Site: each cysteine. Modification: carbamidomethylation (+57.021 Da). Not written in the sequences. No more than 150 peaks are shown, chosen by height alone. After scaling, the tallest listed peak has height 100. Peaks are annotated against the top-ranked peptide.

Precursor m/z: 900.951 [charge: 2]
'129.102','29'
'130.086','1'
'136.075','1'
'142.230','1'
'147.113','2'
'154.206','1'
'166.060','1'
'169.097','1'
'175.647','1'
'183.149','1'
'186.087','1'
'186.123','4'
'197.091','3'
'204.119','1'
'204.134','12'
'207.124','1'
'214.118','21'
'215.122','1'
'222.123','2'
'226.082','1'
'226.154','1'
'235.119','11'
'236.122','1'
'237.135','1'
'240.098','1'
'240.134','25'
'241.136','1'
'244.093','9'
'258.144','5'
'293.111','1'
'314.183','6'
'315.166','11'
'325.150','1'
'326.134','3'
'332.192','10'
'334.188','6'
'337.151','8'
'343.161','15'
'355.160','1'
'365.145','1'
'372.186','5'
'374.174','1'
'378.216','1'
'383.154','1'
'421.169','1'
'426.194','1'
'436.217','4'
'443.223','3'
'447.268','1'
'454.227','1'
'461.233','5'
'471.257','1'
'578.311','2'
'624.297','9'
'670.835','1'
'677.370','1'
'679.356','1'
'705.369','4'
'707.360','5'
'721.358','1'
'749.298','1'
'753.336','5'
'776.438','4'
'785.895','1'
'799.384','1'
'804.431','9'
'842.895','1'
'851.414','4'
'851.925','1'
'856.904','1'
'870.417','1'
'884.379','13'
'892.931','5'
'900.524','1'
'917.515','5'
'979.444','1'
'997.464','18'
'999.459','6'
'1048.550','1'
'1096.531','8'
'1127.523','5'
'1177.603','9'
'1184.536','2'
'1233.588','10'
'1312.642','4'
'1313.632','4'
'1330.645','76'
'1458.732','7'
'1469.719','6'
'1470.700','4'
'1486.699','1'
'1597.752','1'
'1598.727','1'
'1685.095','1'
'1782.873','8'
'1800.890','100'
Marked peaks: {"129.102": "y1-H2O", "130.086": "y1-NH3", "136.075": "Y immonium", "147.113": "y1", "186.087": "internal-QG", "186.123": "a2", "197.091": "b2-NH3", "204.134": "y2", "207.124": "internal-PH-CO", "214.118": "b2", "215.122": "b2 isotope", "226.082": "internal-NE-H2O", "226.154": "internal-KP", "235.119": "internal-PH", "236.122": "internal-PH isotope", "237.135": "internal-HV", "240.134": "internal-EK-H2O", "241.136": "internal-EK-H2O isotope", "244.093": "internal-NE", "258.144": "internal-EK", "293.111": "internal-EY", "314.183": "y3-H2O", "315.166": "a3", "325.150": "b3-H2O", "326.134": "b3-NH3", "332.192": "y3", "334.188": "internal-PHV", "343.161": "b3", "372.186": "internal-NEK", "374.174": "internal-IME", "421.169": "internal-YEQ", "443.223": "y4-H2O", "447.268": "internal-PHVI", "454.227": "b4-NH3", "461.233": "y4", "471.257": "b4", "578.311": "internal-PHVIM", "624.297": "y5", "670.835": "b11 2+", "677.370": "a6", "705.369": "b6", "721.358": "y12-NH3 2+", "753.336": "y6", "776.438": "a7", "799.384": "b13 2+", "804.431": "b7", "842.895": "y14-NH3 2+", "851.414": "y14 2+", "884.379": "y7", "917.515": "b8", "979.444": "y8-H2O", "997.464": "y8", "1048.550": "b9", "1096.531": "y9", "1177.603": "b10", "1233.588": "y10", "1312.642": "y11-H2O", "1313.632": "y11-NH3", "1330.645": "y11", "1458.732": "y12", "1469.719": "b12", "1597.752": "b13", "1800.890": "p"}
Peptide candidates:
1. VNEKPHVIMEYEQGK | 99%
Modified residues: none
Calculated monoisotopic mass: 1799.8876 Da
Matched intensity: 88%
Backbone bonds with an ion: 14 of 14
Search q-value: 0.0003
Species: Nematostella vectensis
Precursor neutral mass: 1799.887 Da
Order taken from the database: none

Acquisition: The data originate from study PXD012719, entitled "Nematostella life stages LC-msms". Species sampled: Nematostella vectensis. Protein digestion was performed with trypsin. The mass spectrometer used for acquisition was Q Exactive. Fragments with a clear isotope pattern were recalculated as singly charged ions.